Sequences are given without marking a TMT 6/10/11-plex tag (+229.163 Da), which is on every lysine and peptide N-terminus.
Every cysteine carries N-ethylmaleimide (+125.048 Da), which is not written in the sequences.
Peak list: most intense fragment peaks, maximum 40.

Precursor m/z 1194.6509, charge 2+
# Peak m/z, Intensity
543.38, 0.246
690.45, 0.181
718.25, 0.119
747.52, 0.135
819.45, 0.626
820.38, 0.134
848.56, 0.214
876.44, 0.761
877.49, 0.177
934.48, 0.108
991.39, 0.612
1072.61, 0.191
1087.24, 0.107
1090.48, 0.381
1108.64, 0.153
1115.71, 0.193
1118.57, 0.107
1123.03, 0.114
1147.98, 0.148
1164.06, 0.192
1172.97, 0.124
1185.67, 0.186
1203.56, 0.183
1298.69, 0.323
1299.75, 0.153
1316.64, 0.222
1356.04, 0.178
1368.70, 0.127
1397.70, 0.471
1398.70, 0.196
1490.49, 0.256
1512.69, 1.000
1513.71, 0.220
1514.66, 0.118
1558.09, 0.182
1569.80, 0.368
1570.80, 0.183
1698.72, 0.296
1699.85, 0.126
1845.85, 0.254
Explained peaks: 718.25 -> y4, 819.45 -> y5 +T, 934.48 -> y6 +D, 991.39 -> y7 +G, 1090.48 -> y8 +V, 1203.56 -> y9 +L, 1316.64 -> y10 +L, 1512.69 -> y12 +PV, 1698.72 -> y14 +GE, 1845.85 -> y15 +F, 543.38 -> b3 +ALE, 690.45 -> b4 +F, 747.52 -> b5 +G, 876.44 -> b6 +E, 1072.61 -> b8 +PV, 1298.69 -> b10 +LL, 1397.70 -> b11 +V, 1569.80 -> b13 +GD, 848.56 -> a6, 820.38 -> y5 M+1, 877.49 -> b6 M+1, 1299.75 -> b10 M+1, 1398.70 -> b11 M+1, 1513.71 -> y12 M+1, 1570.80 -> b13 M+1, 1699.85 -> y14 M+1
ID: ALEFGEPVLLVGDTGCGK (confident, 99%)
Formula: C102[13C]8H176N22[15N]2O32S | Theoretical neutral mass: 2387.2812 Da | Share of listed intensity explained: 78% | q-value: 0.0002 | Measured neutral mass: 2387.287 Da

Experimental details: The sample originates from Mus musculus. The digest was prepared with trypsin. Acquired on LTQ Orbitrap Velos with CID. Fragment tolerance: 0.5 m/z.